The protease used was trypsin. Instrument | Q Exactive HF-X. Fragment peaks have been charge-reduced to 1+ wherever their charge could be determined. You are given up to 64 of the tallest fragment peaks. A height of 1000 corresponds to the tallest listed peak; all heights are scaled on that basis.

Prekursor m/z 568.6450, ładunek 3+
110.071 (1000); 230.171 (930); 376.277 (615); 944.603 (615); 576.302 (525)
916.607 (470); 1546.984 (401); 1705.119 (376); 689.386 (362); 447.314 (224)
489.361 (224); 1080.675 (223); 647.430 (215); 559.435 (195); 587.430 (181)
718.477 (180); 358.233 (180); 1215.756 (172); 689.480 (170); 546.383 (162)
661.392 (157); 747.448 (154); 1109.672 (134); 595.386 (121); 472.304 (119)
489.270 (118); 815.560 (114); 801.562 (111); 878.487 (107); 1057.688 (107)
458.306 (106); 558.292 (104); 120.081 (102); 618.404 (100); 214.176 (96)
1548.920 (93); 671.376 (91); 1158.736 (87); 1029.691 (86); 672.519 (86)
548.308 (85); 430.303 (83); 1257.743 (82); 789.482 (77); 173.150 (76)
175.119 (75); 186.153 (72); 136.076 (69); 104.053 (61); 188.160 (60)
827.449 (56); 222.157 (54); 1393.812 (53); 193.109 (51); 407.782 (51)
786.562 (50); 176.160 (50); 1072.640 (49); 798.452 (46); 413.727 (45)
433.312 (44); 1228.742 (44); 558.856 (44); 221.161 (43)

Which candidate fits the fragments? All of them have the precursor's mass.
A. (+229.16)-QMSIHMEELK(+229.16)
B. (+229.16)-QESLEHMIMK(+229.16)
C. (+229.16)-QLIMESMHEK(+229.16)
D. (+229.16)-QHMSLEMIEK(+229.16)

(+229.16)-QMSIHMEELK(+229.16), labeled A.

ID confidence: 0.99
Fragment assignments: 104.053: imm M | 110.071: imm H | 230.171: intact tag | 358.233: b1 | 376.277: y1 | 413.727: b5 2+ | 489.270: b2 | 489.361: y2 | 548.308: a3 | 558.292: b3-H2O | 576.302: b3 | 618.404: y3 | 661.392: a4 | 671.376: b4-H2O | 689.386: b4 | 747.448: y4 | 878.487: y5